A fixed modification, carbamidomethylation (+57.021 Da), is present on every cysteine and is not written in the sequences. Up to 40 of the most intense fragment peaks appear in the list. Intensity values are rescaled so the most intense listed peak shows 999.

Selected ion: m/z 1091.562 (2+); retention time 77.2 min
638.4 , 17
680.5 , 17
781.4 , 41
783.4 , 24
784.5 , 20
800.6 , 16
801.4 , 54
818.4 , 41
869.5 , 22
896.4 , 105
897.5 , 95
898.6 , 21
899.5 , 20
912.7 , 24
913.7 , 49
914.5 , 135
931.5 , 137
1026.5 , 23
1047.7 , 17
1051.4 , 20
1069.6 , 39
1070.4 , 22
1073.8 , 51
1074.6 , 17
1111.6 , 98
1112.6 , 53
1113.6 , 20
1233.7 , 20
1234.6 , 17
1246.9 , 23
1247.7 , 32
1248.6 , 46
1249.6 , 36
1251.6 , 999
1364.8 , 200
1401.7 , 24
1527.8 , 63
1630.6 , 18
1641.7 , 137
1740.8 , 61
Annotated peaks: 638.4 (b6-NH3), 781.4 (y6), 801.4 (b7-NH3), 818.4 (b7), 914.5 (b8-NH3), 931.5 (b8), 1026.5 (y8), 1233.7 (y10-H2O), 1251.6 (y10), 1364.8 (y11), 1401.7 (b12), 1527.8 (y12), 1641.7 (y13), 1740.8 (y14)
Top candidate: TNLIVNYLPQNMTQEELR(+6.02)
Confidence: 0.99
Mods: a heavy SILAC label on R18
Formula: C88[13C]6H154N26O31S
Bond coverage: 7 of 17
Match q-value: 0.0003
Protein match: ELAV-like protein 1 (Elavl1, P70372)
Location: 20-37
Organism: Mus musculus
Order not fixed by the main ion series: T1-I4, P9-Q10, N11-M12, T13-R18

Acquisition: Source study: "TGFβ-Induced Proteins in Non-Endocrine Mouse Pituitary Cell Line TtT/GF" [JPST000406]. The sample was taken from Mus musculus. Sample details: strain: TtT/GF; material: cultured cells; silac mix: vehicle (light) and SB431542 TGFβ receptor I inhibitor (heavy); fraction: fraction 4. Peptides were produced with trypsin as the protease. The experiment used LTQ Orbitrap as its mass spectrometer. Low-resolution MS/MS; allow 0.5 m/z on fragment masses.